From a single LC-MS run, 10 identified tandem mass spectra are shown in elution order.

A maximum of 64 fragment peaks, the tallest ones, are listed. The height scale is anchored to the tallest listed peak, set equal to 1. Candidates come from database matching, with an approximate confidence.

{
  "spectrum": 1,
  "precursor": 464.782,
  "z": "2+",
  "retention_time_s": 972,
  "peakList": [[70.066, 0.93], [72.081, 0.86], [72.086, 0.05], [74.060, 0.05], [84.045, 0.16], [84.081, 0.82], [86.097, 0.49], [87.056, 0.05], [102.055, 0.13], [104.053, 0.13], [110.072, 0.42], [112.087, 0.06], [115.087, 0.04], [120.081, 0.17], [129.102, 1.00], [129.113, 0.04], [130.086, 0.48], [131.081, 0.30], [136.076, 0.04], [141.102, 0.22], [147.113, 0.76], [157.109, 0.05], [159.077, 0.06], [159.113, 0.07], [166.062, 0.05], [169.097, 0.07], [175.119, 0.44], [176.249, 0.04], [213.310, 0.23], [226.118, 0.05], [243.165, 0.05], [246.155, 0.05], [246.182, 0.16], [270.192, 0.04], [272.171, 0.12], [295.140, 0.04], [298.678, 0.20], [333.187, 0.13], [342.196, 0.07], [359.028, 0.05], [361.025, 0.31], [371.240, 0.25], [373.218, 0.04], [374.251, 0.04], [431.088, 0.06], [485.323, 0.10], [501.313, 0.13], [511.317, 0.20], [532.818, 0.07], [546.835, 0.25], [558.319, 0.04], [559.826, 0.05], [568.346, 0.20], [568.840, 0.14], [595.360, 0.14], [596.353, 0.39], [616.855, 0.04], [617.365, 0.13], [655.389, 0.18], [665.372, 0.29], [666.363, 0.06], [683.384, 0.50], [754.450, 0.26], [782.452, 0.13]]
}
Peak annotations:
147.11 y1 +K
246.18 y2 +V
558.32 y5 +PQS
270.19 b2 +RL
371.24 b3 +T
596.35 b5 +PQ
298.68 b5(2+)
683.38 b6 +S
342.20 b6(2+)
782.45 b7 +V
129.10 y1-H2O
130.09 y1-NH3
754.45 y7-H2O
665.37 b6-H2O
666.36 b6-NH3
333.19 b6-H2O(2+)
129.11 a1
655.39 a6
226.12 internal PQ
70.07 imm(P)
72.08 imm(V)
74.06 imm(T)
84.05 imm(Q-NH3)
84.08 imm(K-NH3)
86.10 imm(L/I)
112.09 imm(R-NH3)
Candidates:
  RLTPQSVK (almost certain, 99%)

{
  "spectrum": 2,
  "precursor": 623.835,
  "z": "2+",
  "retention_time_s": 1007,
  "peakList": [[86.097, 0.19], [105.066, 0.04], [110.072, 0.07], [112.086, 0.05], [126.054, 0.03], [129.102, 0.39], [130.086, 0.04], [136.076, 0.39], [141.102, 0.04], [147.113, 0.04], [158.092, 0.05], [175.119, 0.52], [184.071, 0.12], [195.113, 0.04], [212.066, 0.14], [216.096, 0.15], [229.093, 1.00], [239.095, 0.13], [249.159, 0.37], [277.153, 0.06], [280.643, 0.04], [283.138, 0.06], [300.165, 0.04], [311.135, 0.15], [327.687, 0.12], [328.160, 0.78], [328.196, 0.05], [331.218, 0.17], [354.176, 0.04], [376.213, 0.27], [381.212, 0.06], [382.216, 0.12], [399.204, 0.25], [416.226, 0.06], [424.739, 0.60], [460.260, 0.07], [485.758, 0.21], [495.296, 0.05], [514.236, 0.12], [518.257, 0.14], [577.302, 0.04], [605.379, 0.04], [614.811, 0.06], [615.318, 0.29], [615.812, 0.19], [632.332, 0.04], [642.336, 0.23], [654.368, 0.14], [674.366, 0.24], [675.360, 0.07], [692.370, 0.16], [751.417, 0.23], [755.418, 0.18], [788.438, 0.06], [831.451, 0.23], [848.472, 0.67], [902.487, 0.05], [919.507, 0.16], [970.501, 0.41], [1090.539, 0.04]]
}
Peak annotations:
175.12 y1 +R
331.22 y2 +R
460.26 y3 +E
654.37 y5 +PP
327.69 y5(2+)
751.42 y6 +P
376.21 y6(2+)
848.47 y7 +P
424.74 y7(2+)
919.51 y8 +A
229.09 b2 +NN
328.16 b3 +V
399.20 b4 +A
158.09 y1-NH3
831.45 y7-NH3
416.23 y7-NH3(2+)
902.49 y8-NH3
212.07 b2-NH3
311.14 b3-NH3
300.17 a3
615.32 precursor-NH3(2+)
195.11 internal PP
518.26 internal PPPPE
112.09 imm(R-NH3)
Candidates:
  NNVAPPPPERR (almost certain, 99%)

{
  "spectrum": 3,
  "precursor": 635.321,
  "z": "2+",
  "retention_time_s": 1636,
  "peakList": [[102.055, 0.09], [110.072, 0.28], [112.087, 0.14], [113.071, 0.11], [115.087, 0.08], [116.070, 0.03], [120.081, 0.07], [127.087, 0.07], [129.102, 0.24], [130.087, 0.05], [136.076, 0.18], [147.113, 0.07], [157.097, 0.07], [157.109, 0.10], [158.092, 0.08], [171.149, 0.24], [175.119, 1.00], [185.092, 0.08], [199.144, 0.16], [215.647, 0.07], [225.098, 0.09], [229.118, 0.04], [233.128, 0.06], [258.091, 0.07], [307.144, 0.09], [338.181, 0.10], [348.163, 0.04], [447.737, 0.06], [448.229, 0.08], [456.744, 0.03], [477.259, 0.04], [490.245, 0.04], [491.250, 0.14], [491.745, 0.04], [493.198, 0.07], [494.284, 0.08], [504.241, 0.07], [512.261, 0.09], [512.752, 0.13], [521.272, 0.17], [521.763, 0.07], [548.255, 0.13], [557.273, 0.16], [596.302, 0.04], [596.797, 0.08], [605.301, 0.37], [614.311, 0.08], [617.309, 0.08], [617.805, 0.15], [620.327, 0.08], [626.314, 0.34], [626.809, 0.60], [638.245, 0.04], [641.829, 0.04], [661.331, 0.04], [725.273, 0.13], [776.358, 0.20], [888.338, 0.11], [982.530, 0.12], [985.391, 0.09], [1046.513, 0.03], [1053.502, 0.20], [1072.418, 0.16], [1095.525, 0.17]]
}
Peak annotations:
175.12 y1 +R
494.28 y3 +YR
456.74 y6(2+) +FRD
229.12 b2 +LD
661.33 b5 +EFR
776.36 b6 +D
1095.53 b8 +YR
157.11 y1-H2O
158.09 y1-NH3
477.26 y3-NH3
447.74 y6-H2O(2+)
448.23 y6-NH3(2+)
512.26 y7-H2O(2+)
512.75 y7-NH3(2+)
626.31 precursor-H2O(2+)
626.81 precursor-NH3(2+)
102.06 imm(E)
112.09 imm(R-NH3)
120.08 imm(F)
136.08 imm(Y)
Candidates:
  LDEFRDYRR (highly likely, 90%)
Looks chimeric with: VVSPYSSEDC[Carbamidomethyl]K (2+), giving y1 147.11, b2 199.14, y2 307.14, y5 638.25, y6 725.27, y7 888.34, y8 985.39

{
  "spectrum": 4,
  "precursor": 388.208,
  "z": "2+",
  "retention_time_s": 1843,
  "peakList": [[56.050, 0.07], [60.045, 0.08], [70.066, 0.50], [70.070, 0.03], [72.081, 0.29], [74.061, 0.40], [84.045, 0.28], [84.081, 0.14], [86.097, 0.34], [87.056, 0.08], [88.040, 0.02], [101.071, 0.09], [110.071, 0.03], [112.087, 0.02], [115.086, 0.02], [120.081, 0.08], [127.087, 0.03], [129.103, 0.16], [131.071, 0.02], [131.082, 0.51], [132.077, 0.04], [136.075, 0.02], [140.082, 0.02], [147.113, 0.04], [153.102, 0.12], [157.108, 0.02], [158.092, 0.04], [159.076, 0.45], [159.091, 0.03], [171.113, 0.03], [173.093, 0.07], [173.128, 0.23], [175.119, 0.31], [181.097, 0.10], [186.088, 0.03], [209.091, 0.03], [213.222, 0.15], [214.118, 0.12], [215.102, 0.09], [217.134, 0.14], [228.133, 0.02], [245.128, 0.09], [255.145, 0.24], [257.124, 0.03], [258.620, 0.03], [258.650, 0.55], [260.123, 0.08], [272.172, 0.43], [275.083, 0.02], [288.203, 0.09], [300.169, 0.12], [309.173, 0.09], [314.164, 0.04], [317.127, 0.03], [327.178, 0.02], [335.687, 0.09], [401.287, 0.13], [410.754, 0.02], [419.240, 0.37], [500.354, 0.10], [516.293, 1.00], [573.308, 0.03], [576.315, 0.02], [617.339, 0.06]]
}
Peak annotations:
175.12 y1 +R
272.17 y2 +P
419.24 y3 +F
516.29 y4 +P
258.65 y4(2+)
617.34 y5 +T
309.17 y5(2+)
159.08 b2 +SA
260.12 b3 +T
157.11 y1-H2O
158.09 y1-NH3
255.15 y2-NH3
300.17 y5-H2O(2+)
335.69 y6-H2O(2+)
60.05 a1
131.08 a2
173.09 internal AT
217.13 internal PF-CO
245.13 internal PF
70.07 imm(P)
74.06 imm(T)
112.09 imm(R-NH3)
120.08 imm(F)
Candidates:
  SATPFPR (highly likely, 95%)

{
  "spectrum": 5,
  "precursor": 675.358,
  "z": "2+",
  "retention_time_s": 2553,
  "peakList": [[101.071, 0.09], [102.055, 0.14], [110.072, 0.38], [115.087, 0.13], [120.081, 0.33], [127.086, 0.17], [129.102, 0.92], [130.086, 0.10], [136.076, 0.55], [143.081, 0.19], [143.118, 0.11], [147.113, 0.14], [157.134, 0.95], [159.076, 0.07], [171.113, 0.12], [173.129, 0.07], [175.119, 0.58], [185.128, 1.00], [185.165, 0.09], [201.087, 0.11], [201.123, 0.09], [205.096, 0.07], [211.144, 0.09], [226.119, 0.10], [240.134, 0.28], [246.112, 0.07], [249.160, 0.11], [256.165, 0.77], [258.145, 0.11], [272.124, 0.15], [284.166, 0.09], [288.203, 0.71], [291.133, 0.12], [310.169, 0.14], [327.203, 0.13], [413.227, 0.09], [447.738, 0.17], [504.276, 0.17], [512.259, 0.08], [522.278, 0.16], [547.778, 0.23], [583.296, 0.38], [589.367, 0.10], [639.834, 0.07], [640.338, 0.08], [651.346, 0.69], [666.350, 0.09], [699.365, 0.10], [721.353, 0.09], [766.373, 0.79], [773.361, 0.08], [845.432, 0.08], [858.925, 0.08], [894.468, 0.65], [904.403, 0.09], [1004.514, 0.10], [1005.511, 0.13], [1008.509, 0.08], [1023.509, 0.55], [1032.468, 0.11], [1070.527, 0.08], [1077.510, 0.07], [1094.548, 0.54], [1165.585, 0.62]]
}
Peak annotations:
175.12 y1 +R
288.20 y2 +I
504.28 y4 +SE
651.35 y5 +F
766.37 y6 +D
894.47 y7 +K
447.74 y7(2+)
1023.51 y8 +E
512.26 y8(2+)
1094.55 y9 +A
547.78 y9(2+)
1165.59 y10 +A
583.30 y10(2+)
639.83 y11(2+) +L
185.13 b2 +AL
256.17 b3 +A
327.20 b4 +A
699.37 b7 +EKD
157.13 a2
666.35 precursor-H2O(2+)
115.09 internal AA-CO
143.08 internal AA
201.09 internal AE
240.13 internal EK-H2O
258.15 internal EK
272.12 internal AAE
102.06 imm(E)
120.08 imm(F)
640.34 y11(2+)+i
Candidates:
  ALAAEKDFSEIR (almost certain, 99%)

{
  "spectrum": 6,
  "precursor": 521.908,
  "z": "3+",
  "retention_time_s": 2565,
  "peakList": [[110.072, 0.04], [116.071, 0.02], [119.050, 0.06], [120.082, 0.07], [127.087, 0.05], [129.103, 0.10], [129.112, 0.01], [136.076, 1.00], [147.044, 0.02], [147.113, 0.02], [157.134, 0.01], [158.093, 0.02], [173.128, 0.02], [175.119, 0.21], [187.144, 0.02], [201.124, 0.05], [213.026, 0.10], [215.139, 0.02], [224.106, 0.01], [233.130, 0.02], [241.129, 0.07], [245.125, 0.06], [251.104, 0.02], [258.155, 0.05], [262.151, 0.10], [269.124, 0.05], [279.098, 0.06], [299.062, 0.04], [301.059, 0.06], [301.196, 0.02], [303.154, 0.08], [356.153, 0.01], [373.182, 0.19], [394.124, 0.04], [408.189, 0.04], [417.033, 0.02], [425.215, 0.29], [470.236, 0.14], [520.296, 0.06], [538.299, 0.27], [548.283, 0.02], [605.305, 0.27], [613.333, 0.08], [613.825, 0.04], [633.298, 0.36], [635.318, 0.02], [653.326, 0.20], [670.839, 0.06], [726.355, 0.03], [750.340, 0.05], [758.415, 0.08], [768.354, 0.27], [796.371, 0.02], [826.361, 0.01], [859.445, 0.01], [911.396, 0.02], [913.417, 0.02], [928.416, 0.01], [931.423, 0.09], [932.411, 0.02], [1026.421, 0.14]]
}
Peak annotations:
175.12 y1 +R
262.15 y2 +S
425.22 y3 +Y
538.30 y4 +L
653.33 y5 +D
768.35 y6 +D
931.42 y7 +Y
258.16 b2 +TR
373.18 b3 +D
470.24 b4 +P
633.30 b5 +Y
796.37 b6 +Y
911.40 b7 +D
1026.42 b8 +D
158.09 y1-NH3
245.13 y2-NH3
408.19 y3-NH3
635.32 y5-H2O
750.34 y6-H2O
241.13 b2-NH3
356.15 b3-NH3
605.31 a5
251.10 internal YS
279.10 internal YD
394.12 internal YDD
129.11 imm(R)
136.08 imm(Y)
Candidates:
  TRDPYYDDLYSR (almost certain, 99%)

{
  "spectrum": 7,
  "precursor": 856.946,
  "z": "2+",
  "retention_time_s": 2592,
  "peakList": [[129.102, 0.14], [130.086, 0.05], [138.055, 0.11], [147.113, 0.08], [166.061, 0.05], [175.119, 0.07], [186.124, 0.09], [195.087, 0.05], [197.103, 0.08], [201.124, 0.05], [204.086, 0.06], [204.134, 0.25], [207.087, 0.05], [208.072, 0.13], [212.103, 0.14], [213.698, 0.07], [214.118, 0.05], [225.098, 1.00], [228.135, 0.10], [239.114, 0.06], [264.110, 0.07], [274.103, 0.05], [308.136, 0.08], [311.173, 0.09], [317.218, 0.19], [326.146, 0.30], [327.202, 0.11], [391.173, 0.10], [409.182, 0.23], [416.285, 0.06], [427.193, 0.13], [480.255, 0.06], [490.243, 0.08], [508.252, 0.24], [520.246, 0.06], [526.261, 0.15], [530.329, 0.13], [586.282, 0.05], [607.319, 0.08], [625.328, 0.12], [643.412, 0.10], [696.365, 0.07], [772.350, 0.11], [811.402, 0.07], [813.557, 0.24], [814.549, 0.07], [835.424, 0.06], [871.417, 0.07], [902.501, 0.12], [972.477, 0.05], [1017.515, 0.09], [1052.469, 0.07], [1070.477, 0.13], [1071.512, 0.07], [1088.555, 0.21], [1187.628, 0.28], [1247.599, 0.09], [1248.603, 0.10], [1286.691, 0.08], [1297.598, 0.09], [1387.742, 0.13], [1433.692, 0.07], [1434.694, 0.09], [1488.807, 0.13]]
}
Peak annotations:
147.11 y1 +K
204.13 y2 +G
317.22 y3 +I
416.29 y4 +V
530.33 y5 +N
643.41 y6 +I
902.50 y9 +SGD
1017.52 y10 +D
1088.56 y11 +A
1187.63 y12 +V
1286.69 y13 +V
1387.74 y14 +T
1488.81 y15 +T
225.10 b2 +SH
326.15 b3 +T
427.19 b4 +T
526.26 b5 +V
625.33 b6 +V
696.37 b7 +A
811.40 b8 +D
1070.48 b11 +SGD
1297.60 b13 +IN
129.10 y1-H2O
130.09 y1-NH3
186.12 y2-H2O
207.09 b2-H2O
308.14 b3-H2O
409.18 b4-H2O
508.25 b5-H2O
607.32 b6-H2O
1052.47 b11-H2O
197.10 a2
201.12 internal TV
214.12 internal NV
228.14 internal IN
239.11 internal HT
274.10 internal ADS
327.20 internal INV
Candidates:
  SHTTVVADSGDINVIGK (almost certain, 99%)

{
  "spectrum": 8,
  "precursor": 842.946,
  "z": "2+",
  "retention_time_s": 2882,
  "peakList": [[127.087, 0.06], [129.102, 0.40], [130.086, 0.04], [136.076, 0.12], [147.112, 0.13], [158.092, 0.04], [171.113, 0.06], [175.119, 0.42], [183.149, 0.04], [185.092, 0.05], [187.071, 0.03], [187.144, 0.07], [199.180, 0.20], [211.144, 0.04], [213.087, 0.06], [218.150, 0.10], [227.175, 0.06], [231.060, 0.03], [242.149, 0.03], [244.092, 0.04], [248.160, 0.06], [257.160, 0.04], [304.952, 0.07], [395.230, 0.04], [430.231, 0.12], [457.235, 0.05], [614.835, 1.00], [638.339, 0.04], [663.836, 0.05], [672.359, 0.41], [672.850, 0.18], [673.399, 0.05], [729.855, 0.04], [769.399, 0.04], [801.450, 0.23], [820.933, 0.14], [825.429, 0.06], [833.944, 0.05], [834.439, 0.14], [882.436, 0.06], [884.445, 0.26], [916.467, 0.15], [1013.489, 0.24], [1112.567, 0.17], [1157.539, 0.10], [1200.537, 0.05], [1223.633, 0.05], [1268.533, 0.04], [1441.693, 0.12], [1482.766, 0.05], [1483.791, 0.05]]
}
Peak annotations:
175.12 y1 +R
801.45 y7
916.47 y8 +D
614.84 y11(2+) +VGR
672.36 y12(2+) +D
729.86 y13(2+) +D
227.18 b2 +LI
457.24 b4 +DD
884.45 b8
1013.49 b9 +E
1223.63 b11 +PI
158.09 y1-NH3
257.16 y2-NH3
1112.57 y10-NH3
663.84 y12-NH3(2+)
1441.69 y13-NH3
199.18 a2
833.94 precursor-H2O(2+)
834.44 precursor-NH3(2+)
183.15 internal PI-CO
211.14 internal PI
231.06 internal DD
Candidates:
  LIDDVGRDEPITSVR (almost certain, 99%)

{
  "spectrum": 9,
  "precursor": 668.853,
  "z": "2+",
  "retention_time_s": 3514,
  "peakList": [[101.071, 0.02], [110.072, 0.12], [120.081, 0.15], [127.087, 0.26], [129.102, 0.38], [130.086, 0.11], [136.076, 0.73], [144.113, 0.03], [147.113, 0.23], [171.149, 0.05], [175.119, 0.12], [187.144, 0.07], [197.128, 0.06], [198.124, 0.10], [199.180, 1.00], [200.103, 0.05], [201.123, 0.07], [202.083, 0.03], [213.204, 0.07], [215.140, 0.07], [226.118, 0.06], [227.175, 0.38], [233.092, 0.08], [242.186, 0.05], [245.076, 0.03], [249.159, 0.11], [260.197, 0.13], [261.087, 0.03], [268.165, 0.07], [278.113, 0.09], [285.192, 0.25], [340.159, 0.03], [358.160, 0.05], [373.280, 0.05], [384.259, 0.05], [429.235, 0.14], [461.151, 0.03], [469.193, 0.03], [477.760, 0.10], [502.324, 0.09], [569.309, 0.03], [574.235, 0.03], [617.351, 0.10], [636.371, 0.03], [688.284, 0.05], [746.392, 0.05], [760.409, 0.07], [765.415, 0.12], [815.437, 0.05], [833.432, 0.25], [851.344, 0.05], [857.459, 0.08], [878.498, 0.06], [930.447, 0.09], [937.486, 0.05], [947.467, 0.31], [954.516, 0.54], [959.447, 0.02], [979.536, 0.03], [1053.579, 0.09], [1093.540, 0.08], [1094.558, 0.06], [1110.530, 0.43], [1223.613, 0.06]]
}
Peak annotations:
147.11 y1 +K
260.20 y2 +I
373.28 y3 +L
502.32 y4 +E
617.35 y5 +D
746.39 y6 +E
833.43 y7 +S
947.47 y8 +N
1110.53 y9 +Y
1223.61 y10 +L
227.18 b2 +LL
129.10 y1-H2O
130.09 y1-NH3
242.19 y2-H2O
930.45 y8-NH3
199.18 a2
202.08 internal NS
245.08 internal ED
278.11 internal YN
358.16 internal DEL
461.15 internal SEDE
136.08 imm(Y)
Candidates:
  LLYNSEDELIK (almost certain, 99%)

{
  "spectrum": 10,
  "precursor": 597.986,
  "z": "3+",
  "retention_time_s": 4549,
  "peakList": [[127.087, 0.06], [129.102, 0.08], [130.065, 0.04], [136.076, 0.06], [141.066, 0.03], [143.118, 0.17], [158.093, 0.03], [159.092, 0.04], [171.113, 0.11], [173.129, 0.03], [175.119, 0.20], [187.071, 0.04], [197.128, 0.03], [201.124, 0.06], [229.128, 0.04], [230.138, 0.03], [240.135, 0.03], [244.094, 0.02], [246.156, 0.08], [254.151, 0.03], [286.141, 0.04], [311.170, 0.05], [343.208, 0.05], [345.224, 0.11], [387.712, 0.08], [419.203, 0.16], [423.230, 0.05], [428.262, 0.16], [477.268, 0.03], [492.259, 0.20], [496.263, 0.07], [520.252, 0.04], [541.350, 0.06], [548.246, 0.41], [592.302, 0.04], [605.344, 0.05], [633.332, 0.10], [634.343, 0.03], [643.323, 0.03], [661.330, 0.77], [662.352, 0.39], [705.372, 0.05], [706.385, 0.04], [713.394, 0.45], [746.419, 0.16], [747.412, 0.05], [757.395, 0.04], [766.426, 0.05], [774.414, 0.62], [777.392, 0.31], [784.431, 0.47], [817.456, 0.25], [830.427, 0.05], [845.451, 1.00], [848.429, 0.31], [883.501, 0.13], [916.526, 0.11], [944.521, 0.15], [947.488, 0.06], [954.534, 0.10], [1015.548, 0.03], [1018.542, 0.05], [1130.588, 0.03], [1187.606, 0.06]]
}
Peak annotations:
175.12 y1 +R
246.16 y2 +A
345.22 y3 +V
492.26 y4 +M[Oxidation]
605.34 y5 +I
777.39 y7 +DG
848.43 y8 +A
947.49 y9 +V
1018.54 y10 +A
419.20 b3 +RFD
548.25 b4 +E
661.33 b5 +I
774.41 b6 +L
387.71 b6(2+)
845.45 b7 +A
423.23 b7(2+)
944.52 b8 +V
1015.55 b9 +A
1130.59 b10 +D
1187.61 b11 +G
158.09 y1-NH3
229.13 y2-NH3
428.26 y4-CH4SO
713.39 y7-CH4SO
784.43 y8-CH4SO
830.43 y8-H2O
883.50 y9-CH4SO
954.53 y10-CH4SO
643.32 b5-H2O
520.25 a4
633.33 a5
746.42 a6
817.46 a7
916.53 a8
143.12 internal AV-CO
171.11 internal AV
187.07 internal AD
244.09 internal ADG
286.14 internal VAD
Candidates:
  RFDEILAVADGIM[Oxidation]VAR (almost certain, 99%)

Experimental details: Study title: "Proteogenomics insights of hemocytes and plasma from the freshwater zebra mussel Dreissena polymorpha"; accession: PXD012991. The sample material stems from Dreissena polymorpha. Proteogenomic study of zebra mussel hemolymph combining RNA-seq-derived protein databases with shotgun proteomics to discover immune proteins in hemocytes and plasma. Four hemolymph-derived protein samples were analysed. Proteins were proteolysed with trypsin. The experiment used Q Exactive as its mass spectrometer.